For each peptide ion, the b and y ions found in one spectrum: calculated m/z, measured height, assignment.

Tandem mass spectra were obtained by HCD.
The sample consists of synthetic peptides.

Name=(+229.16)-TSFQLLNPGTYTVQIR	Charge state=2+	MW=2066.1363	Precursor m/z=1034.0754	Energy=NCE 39
│ mass │ Abundance │ Ion │
│ 175.119 │ 20 │ y1 │
│ 288.203 │ 4 │ y2 │
│ 331.218 │ 22 │ b1 │
│ 416.262 │ 3 │ y3 │
│ 418.250 │ 22 │ b2 │
│ 515.330 │ 4 │ y4 │
│ 565.318 │ 20 │ b3 │
│ 616.378 │ 3 │ y5 │
│ 693.377 │ 57 │ b4 │
│ 806.461 │ 36 │ b5 │
│ 880.489 │ 3 │ y7 │
│ 919.545 │ 27 │ b6 │
│ 937.510 │ 4 │ y8 │
│ 1033.588 │ 32 │ b7 │
│ 1034.563 │ 100 │ y9 │
│ 1148.606 │ 17 │ y10 │
│ 1187.662 │ 2 │ b9 │
│ 1261.690 │ 19 │ y11 │
│ 1374.774 │ 10 │ y12 │
│ 1502.833 │ 6 │ y13 │
│ 1649.901 │ 3 │ y14 │
│ 1736.933 │ 3 │ y15 │

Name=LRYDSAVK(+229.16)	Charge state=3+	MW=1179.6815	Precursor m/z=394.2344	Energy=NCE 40
│ mass │ Abundance │ Ion │
│ 270.192 │ 10 │ b2 │
│ 376.276 │ 100 │ y1 │
│ 433.256 │ 3 │ b3 │
│ 475.344 │ 28 │ y2 │
│ 546.381 │ 2 │ y3 │
│ 548.283 │ 43 │ b4 │
│ 635.315 │ 20 │ b5 │
│ 706.352 │ 5 │ b6 │

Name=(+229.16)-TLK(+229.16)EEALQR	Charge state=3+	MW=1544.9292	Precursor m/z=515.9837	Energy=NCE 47
│ mass │ Abundance │ Ion │
│ 175.119 │ 100 │ y1 │
│ 303.178 │ 9 │ y2 │
│ 331.218 │ 17 │ b1 │
│ 401.284 │ 11 │ b3++ │
│ 416.262 │ 7 │ y3 │
│ 444.302 │ 15 │ b2 │
│ 465.805 │ 23 │ b4++ │
│ 487.299 │ 26 │ y4 │
│ 530.326 │ 61 │ b5++ │
│ 565.845 │ 18 │ b6++ │
│ 616.341 │ 21 │ y5 │
│ 745.384 │ 11 │ y6 │
│ 1059.645 │ 9 │ b5 │

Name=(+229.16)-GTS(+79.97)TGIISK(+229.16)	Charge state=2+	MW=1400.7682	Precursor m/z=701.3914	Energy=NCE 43
│ mass │ Abundance │ Ion │
│ 287.192 │ 52 │ b1 │
│ 376.276 │ 86 │ y1 │
│ 388.239 │ 35 │ b2 │
│ 463.308 │ 100 │ y2 │
│ 558.299 │ 13 │ y8++ │
│ 576.392 │ 47 │ y3 │
│ 689.476 │ 8 │ y4 │
│ 847.545 │ 9 │ y6 │

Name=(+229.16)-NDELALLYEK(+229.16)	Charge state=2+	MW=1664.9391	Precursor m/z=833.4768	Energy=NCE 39
│ mass │ Abundance │ Ion │
│ 376.276 │ 100 │ y1 │
│ 459.240 │ 14 │ b2 │
│ 505.318 │ 65 │ y2 │
│ 588.283 │ 11 │ b3 │
│ 668.382 │ 45 │ y3 │
│ 701.367 │ 10 │ b4 │
│ 772.404 │ 15 │ b5 │
│ 781.466 │ 37 │ y4 │
│ 885.488 │ 16 │ b6 │
│ 894.550 │ 24 │ y5 │
│ 965.587 │ 17 │ y6 │
│ 998.572 │ 7 │ b7 │
│ 1078.671 │ 11 │ y7 │
│ 1161.635 │ 8 │ b8 │
│ 1207.714 │ 11 │ y8 │
│ 1290.678 │ 6 │ b9 │

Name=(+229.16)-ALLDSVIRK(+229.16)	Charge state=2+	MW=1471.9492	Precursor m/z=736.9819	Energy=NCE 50
│ mass │ Abundance │ Ion │
│ 301.207 │ 100 │ b1 │
│ 376.276 │ 46 │ y1 │
│ 414.291 │ 50 │ b2 │
│ 416.284 │ 2 │ y5++ │
│ 527.375 │ 14 │ b3 │
│ 532.377 │ 5 │ y2 │
│ 642.402 │ 61 │ b4 │
│ 645.461 │ 2 │ y3 │
│ 729.434 │ 32 │ b5 │
│ 744.529 │ 2 │ y4 │
│ 828.503 │ 8 │ b6 │
│ 831.561 │ 20 │ y5 │
│ 941.587 │ 4 │ b7 │
│ 946.588 │ 3 │ y6 │
│ 1059.672 │ 2 │ y7 │
│ 1097.688 │ 1 │ b8 │

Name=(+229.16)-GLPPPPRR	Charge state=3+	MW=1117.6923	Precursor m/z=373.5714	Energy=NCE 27
│ mass │ Abundance │ Ion │
│ 175.119 │ 15 │ y1 │
│ 263.166 │ 2 │ y4++ │
│ 287.192 │ 3 │ b1 │
│ 311.693 │ 4 │ y5++ │
│ 331.220 │ 1 │ y2 │
│ 360.219 │ 14 │ y6++ │
│ 400.276 │ 100 │ b2 │
│ 428.273 │ 24 │ y3 │
│ 472.798 │ 6 │ b7++ │
│ 497.328 │ 3 │ b3 │
│ 525.326 │ 26 │ y4 │
│ 622.378 │ 8 │ y5 │
│ 719.431 │ 1 │ y6 │

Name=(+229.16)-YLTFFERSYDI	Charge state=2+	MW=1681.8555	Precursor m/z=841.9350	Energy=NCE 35
│ mass │ Abundance │ Ion │
│ 393.234 │ 100 │ b1 │
│ 506.318 │ 57 │ b2 │
│ 593.827 │ 26 │ b7++ │
│ 607.365 │ 45 │ b3 │
│ 637.343 │ 20 │ b8++ │
│ 653.325 │ 29 │ y5 │
│ 718.874 │ 13 │ b9++ │
│ 754.434 │ 57 │ b4 │
│ 776.388 │ 100 │ b10++ │
│ 901.502 │ 29 │ b5 │
│ 1030.545 │ 21 │ b6 │
│ 1076.505 │ 14 │ y8 │
│ 1177.552 │ 24 │ y9 │
│ 1290.636 │ 15 │ y10 │

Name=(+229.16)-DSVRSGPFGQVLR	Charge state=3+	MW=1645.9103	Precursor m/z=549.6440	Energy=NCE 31
│ mass │ Abundance │ Ion │
│ 175.119 │ 100 │ y1 │
│ 344.203 │ 33 │ b4++ │
│ 345.197 │ 33 │ b1 │
│ 408.740 │ 33 │ y7++ │
│ 531.298 │ 33 │ b3 │
│ 572.352 │ 33 │ y5 │
│ 630.830 │ 83 │ b10++ │
│ 651.867 │ 50 │ y12++ │
│ 680.365 │ 100 │ b11++ │
│ 719.420 │ 17 │ y6 │
│ 736.907 │ 83 │ b12++ │
│ 816.473 │ 17 │ y7 │
│ 873.494 │ 17 │ y8 │
│ 960.526 │ 17 │ y9 │

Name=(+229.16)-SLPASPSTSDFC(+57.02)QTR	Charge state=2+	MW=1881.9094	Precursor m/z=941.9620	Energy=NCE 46
│ mass │ Abundance │ Ion │
│ 175.119 │ 22 │ y1 │
│ 276.167 │ 5 │ y2 │
│ 317.202 │ 100 │ b1 │
│ 404.225 │ 4 │ y3 │
│ 430.286 │ 30 │ b2 │
│ 527.339 │ 5 │ b3 │
│ 564.256 │ 3 │ y4 │
│ 598.376 │ 10 │ b4 │
│ 685.408 │ 9 │ b5 │
│ 711.324 │ 23 │ y5 │
│ 826.351 │ 2 │ y6 │
│ 869.493 │ 1 │ b7 │
│ 913.383 │ 2 │ y7 │
│ 1014.431 │ 1 │ y8 │
│ 1101.463 │ 2 │ y9 │
│ 1172.600 │ 1 │ b10 │
│ 1198.516 │ 2 │ y10 │

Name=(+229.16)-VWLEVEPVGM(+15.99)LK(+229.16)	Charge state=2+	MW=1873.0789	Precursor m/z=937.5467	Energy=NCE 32
│ mass │ Abundance │ Ion │
│ 329.239 │ 93 │ b1 │
│ 376.276 │ 36 │ y1 │
│ 489.360 │ 14 │ y2 │
│ 515.318 │ 57 │ b2 │
│ 628.402 │ 50 │ b3 │
│ 693.417 │ 14 │ y4 │
│ 757.445 │ 79 │ b4 │
│ 856.513 │ 57 │ b5 │
│ 889.538 │ 64 │ y6 │
│ 985.556 │ 100 │ b6 │
│ 1018.580 │ 21 │ y7 │
│ 1117.649 │ 14 │ y8 │
│ 1181.677 │ 14 │ b8 │
│ 1246.691 │ 21 │ y9 │
│ 1359.776 │ 14 │ y10 │
│ 1545.855 │ 21 │ y11 │

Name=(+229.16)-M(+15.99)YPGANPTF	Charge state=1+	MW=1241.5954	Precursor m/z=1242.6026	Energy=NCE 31
│ mass │ Abundance │ Ion │
│ 267.134 │ 6 │ y2 │
│ 364.187 │ 28 │ y3 │
│ 377.206 │ 66 │ b1 │
│ 478.230 │ 10 │ y4 │
│ 540.269 │ 82 │ b2 │
│ 637.322 │ 5 │ b3 │
│ 694.343 │ 10 │ b4 │
│ 703.341 │ 100 │ y7 │
│ 765.380 │ 36 │ b5 │
│ 866.404 │ 49 │ y8 │
│ 879.423 │ 99 │ b6 │
│ 1077.524 │ 6 │ b8 │

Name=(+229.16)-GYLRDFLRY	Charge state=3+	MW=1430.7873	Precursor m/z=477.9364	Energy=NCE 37
│ mass │ Abundance │ Ion │
│ 182.081 │ 11 │ y1 │
│ 287.192 │ 24 │ b1 │
│ 338.182 │ 9 │ y2 │
│ 360.224 │ 12 │ b4++ │
│ 417.737 │ 62 │ b5++ │
│ 450.255 │ 100 │ b2 │
│ 451.266 │ 54 │ y3 │
│ 491.271 │ 29 │ b6++ │
│ 491.777 │ 38 │ y7++ │
│ 547.813 │ 23 │ b7++ │
│ 563.339 │ 32 │ b3 │
│ 573.309 │ 3 │ y8++ │
│ 598.335 │ 35 │ y4 │
│ 713.362 │ 33 │ y5 │
│ 834.467 │ 2 │ b5 │
│ 981.536 │ 2 │ b6 │
│ 982.547 │ 1 │ y7 │

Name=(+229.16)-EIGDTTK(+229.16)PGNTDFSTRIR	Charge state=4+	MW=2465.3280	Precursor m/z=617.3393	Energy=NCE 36
│ mass │ Abundance │ Ion │
│ 175.119 │ 14 │ y1 │
│ 273.180 │ 2 │ y4++ │
│ 288.203 │ 3 │ y2 │
│ 316.696 │ 2 │ y5++ │
│ 359.213 │ 10 │ b1 │
│ 390.230 │ 100 │ y6++ │
│ 444.304 │ 2 │ y3 │
│ 447.743 │ 2 │ y7++ │
│ 472.297 │ 4 │ b2 │
│ 498.267 │ 2 │ y8++ │
│ 529.318 │ 4 │ b3 │
│ 540.972 │ 2 │ y12+++ │
│ 545.352 │ 1 │ y4 │
│ 574.655 │ 2 │ y13+++ │
│ 602.353 │ 35 │ b7++ │
│ 608.337 │ 29 │ y14+++ │
│ 632.326 │ 12 │ y11++ │
│ 644.345 │ 25 │ b4 │
│ 665.687 │ 3 │ y16+++ │
│ 679.390 │ 2 │ b9++ │
│ 703.381 │ 6 │ y17+++ │
│ 727.051 │ 6 │ b16+++ │
│ 736.411 │ 4 │ b10++ │
│ 745.393 │ 3 │ b5 │
│ 764.746 │ 7 │ b17+++ │
│ 779.452 │ 3 │ y6 │
│ 786.935 │ 1 │ b11++ │
│ 844.449 │ 33 │ b12++ │
│ 846.441 │ 2 │ b6 │
│ 894.479 │ 1 │ y7 │
│ 912.002 │ 1 │ y14++ │
│ 998.026 │ 1 │ y16++ │
│ 1263.644 │ 2 │ y11 │